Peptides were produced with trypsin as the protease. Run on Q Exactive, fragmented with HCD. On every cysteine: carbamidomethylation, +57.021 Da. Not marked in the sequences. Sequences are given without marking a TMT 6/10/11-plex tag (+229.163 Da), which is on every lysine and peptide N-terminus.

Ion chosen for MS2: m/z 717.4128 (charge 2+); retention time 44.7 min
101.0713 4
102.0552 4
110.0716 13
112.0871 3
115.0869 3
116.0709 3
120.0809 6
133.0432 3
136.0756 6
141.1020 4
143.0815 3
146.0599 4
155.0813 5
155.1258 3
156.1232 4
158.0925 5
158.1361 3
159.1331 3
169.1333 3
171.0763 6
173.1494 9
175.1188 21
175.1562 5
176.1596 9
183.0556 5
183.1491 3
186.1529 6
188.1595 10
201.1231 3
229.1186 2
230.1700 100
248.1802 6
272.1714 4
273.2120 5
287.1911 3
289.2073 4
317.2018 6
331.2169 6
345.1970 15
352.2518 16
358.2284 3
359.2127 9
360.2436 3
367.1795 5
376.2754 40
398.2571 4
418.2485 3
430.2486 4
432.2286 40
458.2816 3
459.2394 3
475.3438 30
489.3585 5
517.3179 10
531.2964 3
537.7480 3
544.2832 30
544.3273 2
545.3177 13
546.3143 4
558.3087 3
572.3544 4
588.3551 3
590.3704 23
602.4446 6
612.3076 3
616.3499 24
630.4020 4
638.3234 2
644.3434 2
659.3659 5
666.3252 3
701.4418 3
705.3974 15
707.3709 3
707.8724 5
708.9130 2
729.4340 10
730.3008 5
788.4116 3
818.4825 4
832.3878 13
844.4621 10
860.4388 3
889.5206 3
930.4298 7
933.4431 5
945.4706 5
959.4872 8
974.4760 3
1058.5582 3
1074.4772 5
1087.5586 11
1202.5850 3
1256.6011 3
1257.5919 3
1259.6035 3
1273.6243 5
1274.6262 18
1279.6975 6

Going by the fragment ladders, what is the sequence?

The 2+ precursor ion, m/z 717.4128, has neutral mass 1432.811 Da.

The y ions, taken from the C-terminus, build up from water plus a proton (19.018):
y1 376.2754: +357.2576 = K(+229.16)
y2 475.3438: +99.0684 = V
y3 590.3704: +115.0266 = D
y4 705.3974: +115.0270 = D
y5 818.4825: +113.0851 = L/I
y6 889.5206: +71.0381 = A
Spacing between the final y ion and MH+: 544.30 = a gap that fits E + W, after taking off the terminal +229.16 (order open)

From the N-terminus, the b series, with one proton (1.007) as its origin:
b1 317.2018: +316.1945 = S with the terminal +229.16
b2 432.2286: +115.0268 = D
b3 545.3177: +113.0891 = L/I
b4 616.3499: +71.0322 = A
b5 729.4340: +113.0841 = L/I
b6 844.4621: +115.0281 = D
b7 959.4872: +115.0251 = D
b8 1058.5582: +99.0710 = V
From the end of the b ladder to the whole peptide (MH+, less water): 357.25 = K(+229.16)

Matched peptide: SDIAIDDVK. Calculated mass: 1432.818 Da. The ladders do not distinguish L from I.

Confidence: secure, 99%
What each peak is: {"tag ion": 230.1700, "a1": 289.2073, "b1": 317.2018, "y1": 376.2754, "b2": 432.2286, "y2": 475.3438, "a3": 517.3179, "b3": 545.3177, "y3-18": 572.3544, "a4": 588.3551, "y3": 590.3704, "b4": 616.3499, "a5": 701.4418, "y4": 705.3974, "b5": 729.4340, "y5": 818.4825, "b6": 844.4621, "y6": 889.5206, "b7": 959.4872, "b8": 1058.5582}